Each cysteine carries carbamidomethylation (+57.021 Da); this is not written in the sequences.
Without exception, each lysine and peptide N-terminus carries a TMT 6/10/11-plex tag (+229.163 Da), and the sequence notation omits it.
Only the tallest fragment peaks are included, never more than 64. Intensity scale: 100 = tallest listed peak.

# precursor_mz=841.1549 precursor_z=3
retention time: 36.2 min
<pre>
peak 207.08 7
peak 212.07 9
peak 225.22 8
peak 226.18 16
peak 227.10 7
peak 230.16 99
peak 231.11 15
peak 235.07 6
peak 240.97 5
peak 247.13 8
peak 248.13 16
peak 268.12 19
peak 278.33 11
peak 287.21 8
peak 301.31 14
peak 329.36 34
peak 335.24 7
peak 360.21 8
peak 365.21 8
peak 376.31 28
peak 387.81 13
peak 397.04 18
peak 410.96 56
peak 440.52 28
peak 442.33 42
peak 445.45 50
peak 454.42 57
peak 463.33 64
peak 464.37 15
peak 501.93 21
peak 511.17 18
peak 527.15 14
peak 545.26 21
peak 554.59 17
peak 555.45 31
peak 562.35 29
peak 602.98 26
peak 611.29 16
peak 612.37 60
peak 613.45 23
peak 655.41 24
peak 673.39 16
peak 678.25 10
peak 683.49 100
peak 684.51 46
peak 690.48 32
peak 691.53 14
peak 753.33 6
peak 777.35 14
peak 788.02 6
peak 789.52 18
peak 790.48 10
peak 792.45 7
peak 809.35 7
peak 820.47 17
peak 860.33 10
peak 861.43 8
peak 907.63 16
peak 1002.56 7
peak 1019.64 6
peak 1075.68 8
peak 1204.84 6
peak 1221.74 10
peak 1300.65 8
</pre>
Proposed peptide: VLLGAHSLSNPGAGSAAVQVSK, 99%
Modifications: only the fixed ones; Calculated mass: 2520.4430 Da; Error: -0.0 ppm; Protein: Chymotrypsin-like elastase family member 2A (Cela2a, P05208); Taxon: Mus musculus
Labelled peaks:
y1: 376.31
y2: 463.33
y3: 562.35
y4: 690.48
y5: 789.52
y9: 1075.68
b1: 329.36
b2: 442.33
b3: 555.45
b3^2+: 278.33
b4: 612.37
b5: 683.49
b6: 820.47
b6^2+: 410.96
b7: 907.63
b7^2+: 454.42
b8^2+: 511.17
b9^2+: 554.59
b10: 1221.74
b10^2+: 611.29
y4-NH3: 673.39
b8-H2O: 1002.56
b10-NH3: 1204.84
a1: 301.31
y2 isotope: 464.37
b4 isotope: 613.45
b5 isotope: 684.51
y4 isotope: 691.53
y5 isotope: 790.48

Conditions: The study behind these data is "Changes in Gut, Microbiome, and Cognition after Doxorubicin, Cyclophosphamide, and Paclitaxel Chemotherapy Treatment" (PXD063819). Source organism: Mus musculus. The proteins were cleaved with trypsin. Acquisition instrument: Orbitrap Eclipse. The fragment scans are low resolution (about ±0.5 m/z).